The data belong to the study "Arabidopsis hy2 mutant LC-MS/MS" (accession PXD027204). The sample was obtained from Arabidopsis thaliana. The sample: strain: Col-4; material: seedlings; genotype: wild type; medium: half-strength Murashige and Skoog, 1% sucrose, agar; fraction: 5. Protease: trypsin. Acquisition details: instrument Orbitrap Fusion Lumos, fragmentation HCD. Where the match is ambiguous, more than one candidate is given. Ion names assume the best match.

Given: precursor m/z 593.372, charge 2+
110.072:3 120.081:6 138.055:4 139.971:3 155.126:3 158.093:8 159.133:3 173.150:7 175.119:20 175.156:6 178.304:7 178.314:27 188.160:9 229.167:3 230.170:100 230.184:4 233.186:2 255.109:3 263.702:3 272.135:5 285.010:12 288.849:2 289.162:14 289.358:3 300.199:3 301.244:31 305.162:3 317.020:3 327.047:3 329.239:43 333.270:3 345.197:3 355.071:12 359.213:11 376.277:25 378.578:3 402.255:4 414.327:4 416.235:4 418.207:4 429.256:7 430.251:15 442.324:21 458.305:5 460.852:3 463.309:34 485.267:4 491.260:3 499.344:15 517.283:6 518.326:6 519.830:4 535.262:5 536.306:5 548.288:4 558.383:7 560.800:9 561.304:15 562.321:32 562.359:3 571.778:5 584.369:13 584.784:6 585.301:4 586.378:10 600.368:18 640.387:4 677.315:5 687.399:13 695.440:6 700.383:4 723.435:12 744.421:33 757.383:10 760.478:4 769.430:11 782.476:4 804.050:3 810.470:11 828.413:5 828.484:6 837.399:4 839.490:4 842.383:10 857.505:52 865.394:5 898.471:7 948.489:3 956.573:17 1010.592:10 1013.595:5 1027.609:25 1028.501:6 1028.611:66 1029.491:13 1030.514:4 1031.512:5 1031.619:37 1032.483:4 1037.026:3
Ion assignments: 110.072 H immonium, 230.170 tag ion, 301.244 a1, 329.239 b1, 376.277 y1, 414.327 a2, 429.256 y6(2+), 442.324 b2, 463.309 y2, 499.344 b3, 558.383 a4, 584.369 prec-18(2+), 586.378 b4, 600.368 y3, 687.399 y4, 695.440 a5, 723.435 b5, 744.421 y5, 782.476 a6, 810.470 b6, 839.490 y6-18, 857.505 y6
Top hit: [TMT6plex]-VLGSHSK[TMT6plex] [99%]
Backbone bonds with an ion: 6 of 6 | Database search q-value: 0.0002 | Observed mass: 1184.729 Da | Order not fixed by the main ion series: none
Probable second peptide in the scan: [TMT6plex]-EAPLEENR (2+, m/z 593.82): 175.119 y1, 289.162 y2, 418.207 y3, 430.251 b2, 640.387 b4, 757.383 y6, 769.430 b5, 898.471 b6